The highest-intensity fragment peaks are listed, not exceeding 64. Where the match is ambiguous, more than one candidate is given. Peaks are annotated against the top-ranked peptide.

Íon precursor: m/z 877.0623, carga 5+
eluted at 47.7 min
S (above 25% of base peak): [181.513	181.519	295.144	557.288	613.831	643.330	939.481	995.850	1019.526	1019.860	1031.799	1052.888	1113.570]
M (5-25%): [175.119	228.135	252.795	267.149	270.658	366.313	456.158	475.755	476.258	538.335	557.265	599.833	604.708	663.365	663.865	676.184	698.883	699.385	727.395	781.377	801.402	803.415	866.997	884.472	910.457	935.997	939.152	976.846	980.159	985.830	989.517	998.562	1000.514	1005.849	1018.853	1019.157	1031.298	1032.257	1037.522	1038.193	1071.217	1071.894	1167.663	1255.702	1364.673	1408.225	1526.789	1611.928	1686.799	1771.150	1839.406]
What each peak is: 175.119 = y1 +R, 643.330 = y5, 884.472 = y7 +QL, 1167.663 = y10 +GIL, 1408.225 = y25²⁺, 939.152 = y25³⁺, 976.846 = y26³⁺ +L, 995.850 = y27³⁺ +G, 1019.526 = y28³⁺ +A, 1113.570 = b10, 557.288 = b10²⁺, 613.831 = b11²⁺ +L, 663.365 = b12²⁺ +V, 698.883 = b13²⁺ +A, 727.395 = b14²⁺ +G, 998.562 = b19-NH3²⁺, 228.135 = internal-VAG, 663.865 = b12²⁺+i, 699.385 = b13²⁺+i, 1019.860 = y28³⁺+i
Suggested sequence: YPPTRENLAALVAGLPVHIHSEQEVANGYSGILQLPAHYR
Confidence: 0.90
Chemical formula: C198H306N56O57; Calculated mass: 4380.2767 Da; Precursor mass error: -0.4 ppm; Backbone bonds with an ion: 10 of 39; Source protein: riboflavin kinase (CHLRE_01g025250v5, A0A2K3E6B3); Stretches of unproven order: Y1-A10, P16-S30, G31-L33, Q34-L35, P36-Y39

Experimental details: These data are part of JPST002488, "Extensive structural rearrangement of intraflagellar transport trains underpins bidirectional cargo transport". The sample analysed here came from Chlamydomonas reinhardtii. The sample: strain: CC-4422 (dhc1b-3, mt+); genotype: dhc1b-3 temperature-sensitive dynein-2 heavy chain mutant; material: cilia; treatment: 34 °C for 10 hours, in situ DSSO cross-linking; medium: Tris-acetate-phosphate (TAP); extract: DSSO cross-linked peptides, size exclusion chromatography fraction; fraction: SEC B2. Protein cleavage by trypsin. Spectra from Orbitrap Eclipse.